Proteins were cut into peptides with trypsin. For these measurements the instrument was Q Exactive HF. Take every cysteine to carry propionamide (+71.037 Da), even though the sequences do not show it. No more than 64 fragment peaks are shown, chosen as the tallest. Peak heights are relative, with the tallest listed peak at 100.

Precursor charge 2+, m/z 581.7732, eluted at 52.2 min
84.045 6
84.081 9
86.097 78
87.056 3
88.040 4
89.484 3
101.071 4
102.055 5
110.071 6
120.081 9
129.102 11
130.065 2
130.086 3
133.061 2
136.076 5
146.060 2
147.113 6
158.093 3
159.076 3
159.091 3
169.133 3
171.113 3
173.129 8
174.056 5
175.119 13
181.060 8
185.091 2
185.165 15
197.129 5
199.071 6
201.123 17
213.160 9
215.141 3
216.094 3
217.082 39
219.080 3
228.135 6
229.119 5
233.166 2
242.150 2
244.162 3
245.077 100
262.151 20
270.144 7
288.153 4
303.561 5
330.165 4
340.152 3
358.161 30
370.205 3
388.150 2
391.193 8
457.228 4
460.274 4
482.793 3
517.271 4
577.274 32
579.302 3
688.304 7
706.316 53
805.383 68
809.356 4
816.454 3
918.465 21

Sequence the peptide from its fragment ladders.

A neutral mass of 1161.532 Da follows from the precursor at m/z 581.7732 with charge 2+.

y series, reading in from the C-terminus, initial value water plus a proton (19.018):
y1 175.119: +156.101 = R
y2 262.151: +87.032 = S
y3 391.193: +129.042 = E
y4 577.274: +186.081 = W
y5 706.316: +129.042 = E
y6 805.383: +99.067 = V
y7 918.465: +113.082 = L/I
Mass difference, last y ion to MH+: 244.07 = a gap that may be D + E, or M(+15.99) + P (this step gives no order)

Start at 1.007 (a proton) and follow the b series from the N-terminus:
b2 245.077: +244.070 = a gap that may be D + E, or M(+15.99) + P (this step gives no order)
b3 358.161: +113.084 = L/I
b4 457.228: +99.067 = V

So far the sequence reads (244.070 Da)LVEWESR, with masses in place of the unread parts. L = Leu or Ile.

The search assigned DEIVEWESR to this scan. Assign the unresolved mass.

- DE: calculated 244.070, observed 244.070
The peptide's calculated mass is 1161.530 Da.

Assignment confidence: firm, 99%
Annotation:
84.045  E-H2O immonium
86.097  L/I immonium
88.040  a1
102.055  E immonium
158.093  y1-NH3
159.091  W immonium
175.119  y1
185.165  IV-CO internal
201.123  VE-CO internal
213.160  IV internal
217.082  a2
229.119  VE internal
245.077  b2
262.151  y2
330.165  a3
340.152  b3-H2O
358.161  b3
391.193  y3
457.228  b4
577.274  y4
688.304  y5-H2O
706.316  y5
805.383  y6
918.465  y7